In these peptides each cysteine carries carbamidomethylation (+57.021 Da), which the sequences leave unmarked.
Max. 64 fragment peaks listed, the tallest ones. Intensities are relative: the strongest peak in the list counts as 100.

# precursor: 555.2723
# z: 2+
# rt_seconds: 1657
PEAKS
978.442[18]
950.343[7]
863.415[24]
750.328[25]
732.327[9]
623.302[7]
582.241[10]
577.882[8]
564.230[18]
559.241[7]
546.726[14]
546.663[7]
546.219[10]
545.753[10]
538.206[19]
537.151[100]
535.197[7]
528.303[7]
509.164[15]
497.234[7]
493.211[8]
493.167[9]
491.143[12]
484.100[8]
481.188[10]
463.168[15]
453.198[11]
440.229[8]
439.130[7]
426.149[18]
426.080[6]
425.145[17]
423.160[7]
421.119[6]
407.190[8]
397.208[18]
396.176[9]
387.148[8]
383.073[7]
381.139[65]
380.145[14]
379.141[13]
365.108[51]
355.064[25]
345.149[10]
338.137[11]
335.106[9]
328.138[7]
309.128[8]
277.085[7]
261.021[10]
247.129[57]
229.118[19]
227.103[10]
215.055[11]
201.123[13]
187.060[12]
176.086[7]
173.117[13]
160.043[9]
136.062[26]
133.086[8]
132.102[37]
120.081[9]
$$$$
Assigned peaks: y1 (132.10), y2 (247.13), y5 (528.30), b2 (227.10), b4 (453.20), b5 (582.24), b7 (750.33), b8 (863.42), b9 (978.44), y2-H2O (229.12), b3-H2O (338.14), b5-H2O (564.23), b7-H2O (732.33), internal PALD (397.21), internal PEPALD (623.30)
Likeliest peptide: EPEPEPALDL, 0.99
Modified residues: none | Elemental formula: C49H76N10O19 | Theoretical neutral mass: 1108.5288 Da | Share of listed intensity explained: 29% | Backbone bonds with an ion: 6 of 9 | Source protein: Large ribosomal subunit protein mL65 (MRPS30, Q9NP92) | Position in protein: 130-139 | Neutral mass: 1108.530 Da | Order not shown by the fragments: E1-P2, E3-P4, P6-A7

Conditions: Sample origin: Homo sapiens. The sample: strain: A375; material: melanoma cells; extract: MHC class I immunopeptides (mild acid elution); method: Orbitrap Astral, data dependent acquisition. Digestion enzyme: none used. Fragmentation type: HCD.